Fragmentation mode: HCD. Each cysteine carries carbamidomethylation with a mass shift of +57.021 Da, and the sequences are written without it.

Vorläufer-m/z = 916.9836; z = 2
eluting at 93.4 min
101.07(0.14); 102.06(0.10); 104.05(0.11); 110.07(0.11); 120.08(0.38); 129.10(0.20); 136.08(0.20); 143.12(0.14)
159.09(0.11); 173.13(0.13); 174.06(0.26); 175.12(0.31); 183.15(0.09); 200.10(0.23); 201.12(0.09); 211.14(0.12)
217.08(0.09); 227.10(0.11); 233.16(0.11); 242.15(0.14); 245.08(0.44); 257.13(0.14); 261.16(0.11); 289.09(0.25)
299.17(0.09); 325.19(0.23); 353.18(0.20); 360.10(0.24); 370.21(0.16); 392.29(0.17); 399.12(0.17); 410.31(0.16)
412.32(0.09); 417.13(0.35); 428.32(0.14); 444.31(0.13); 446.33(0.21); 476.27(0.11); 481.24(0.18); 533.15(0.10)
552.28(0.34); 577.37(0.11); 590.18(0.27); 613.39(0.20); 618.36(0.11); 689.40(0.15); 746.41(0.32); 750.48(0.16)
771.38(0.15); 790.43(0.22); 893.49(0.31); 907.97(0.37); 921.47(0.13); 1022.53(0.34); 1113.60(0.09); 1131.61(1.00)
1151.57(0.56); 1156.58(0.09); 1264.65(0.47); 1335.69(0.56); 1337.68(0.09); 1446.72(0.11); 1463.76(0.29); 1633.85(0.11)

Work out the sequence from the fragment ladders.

In neutral form, the 2+ precursor at m/z 916.9836 has a mass of 1831.953 Da.

The y ladder begins at 19.018 (water plus a proton) and is read from the C-terminus:
y1 175.12: +156.10 = R
y(n) 618.36: +443.24 = a stretch of undetermined residues
y(n) 689.40: +71.04 = A
y(n) 746.41: +57.01 = G
y(n) 893.49: +147.08 = F
y(n) 1022.53: +129.04 = E
y(n) 1151.57: +129.04 = E
y(n) 1264.65: +113.08 = L/I
y(n) 1335.69: +71.04 = A
y(n) 1463.76: +128.07 = Q
y(n) 1633.85: +170.09 = a gap that fits A + V, or G + L/I (order open)
From the end of the y ladder to the whole peptide (MH+): 199.11 = a gap that fits A + Q (order open)

The b ladder begins at 1.007 (a proton) and is read from the N-terminus:
b2 200.10: +199.09 = a gap that fits A + Q (order open)
b3 257.13: +57.03 = G
b4 370.21: +113.08 = L/I

Partial sequence: <gap 199.09>GLQALEEFGA<gap 443.24>R. Read L as L or I.

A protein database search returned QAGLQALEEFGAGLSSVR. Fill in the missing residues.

QA accounts for the 199.09 gap (calc. 199.096).
GLSSV accounts for the 443.24 gap (calc. 443.238).
Its calculated mass is 1831.943 Da, and the precursor gives 1831.953.

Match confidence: firm, 99%
What each peak is:
  1151.57 y11+
  1335.69 y13+
  1264.65 y12+
  120.08 imm F
  907.97 p-H2O++
  552.28 b6-NH3+
  1022.53 y10+
  746.41 y8+
  893.49 y9+
  175.12 y1+
  1463.76 y14+
  200.10 b2+
  353.18 b4-NH3+
  481.24 b5-NH3+
  370.21 b4+
  689.40 y7+
  101.07 a1+
  257.13 b3+
  242.15 internal LQ
  173.13 internal LS-CO
  1446.72 y14-NH3+
  1633.85 y16+
  618.36 y6+
  102.06 imm E
  299.17 internal GLQ
  201.12 internal LS